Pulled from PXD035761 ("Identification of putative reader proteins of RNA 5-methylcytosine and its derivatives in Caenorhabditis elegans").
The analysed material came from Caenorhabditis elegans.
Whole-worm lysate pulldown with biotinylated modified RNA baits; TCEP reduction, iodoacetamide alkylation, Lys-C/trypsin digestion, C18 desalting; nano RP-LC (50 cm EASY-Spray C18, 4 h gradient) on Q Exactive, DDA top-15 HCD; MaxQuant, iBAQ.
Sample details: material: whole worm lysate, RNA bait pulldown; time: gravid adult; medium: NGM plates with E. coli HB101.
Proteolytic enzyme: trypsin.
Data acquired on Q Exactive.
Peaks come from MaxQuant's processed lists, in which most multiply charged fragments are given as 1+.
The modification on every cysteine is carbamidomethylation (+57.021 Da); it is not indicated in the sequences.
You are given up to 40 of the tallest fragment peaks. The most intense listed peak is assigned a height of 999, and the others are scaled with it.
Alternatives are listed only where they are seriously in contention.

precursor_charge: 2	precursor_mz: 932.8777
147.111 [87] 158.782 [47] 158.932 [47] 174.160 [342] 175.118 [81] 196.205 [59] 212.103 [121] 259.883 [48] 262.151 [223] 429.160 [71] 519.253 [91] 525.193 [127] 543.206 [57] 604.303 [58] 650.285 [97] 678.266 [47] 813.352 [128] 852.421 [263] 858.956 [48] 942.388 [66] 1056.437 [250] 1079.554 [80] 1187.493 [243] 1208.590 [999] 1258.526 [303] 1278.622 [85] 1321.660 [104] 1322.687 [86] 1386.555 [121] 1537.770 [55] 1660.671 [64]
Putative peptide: DAYEQAMNEYMESQR
Reliability: 99%
Could also be: nothing close
PTMs: none | Formula: C76H113N21O30S2 | Monoisotopic mass: 1863.7404 Da | Intensity explained: 33% | Backbone bonds with an ion: 9 of 14 | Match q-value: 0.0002 | Protein's organism: Caenorhabditis elegans | Order taken from the database: D1-E4, E12-Q14
Peaks accounted for:
ion	m/z
y10	1258.53
y8	1056.44
y9	1187.49
y6	813.35
y11	1386.56
y5	650.29
y4	519.25
y1	175.12
y7	942.39
y13-H2O	1660.67
b6	678.27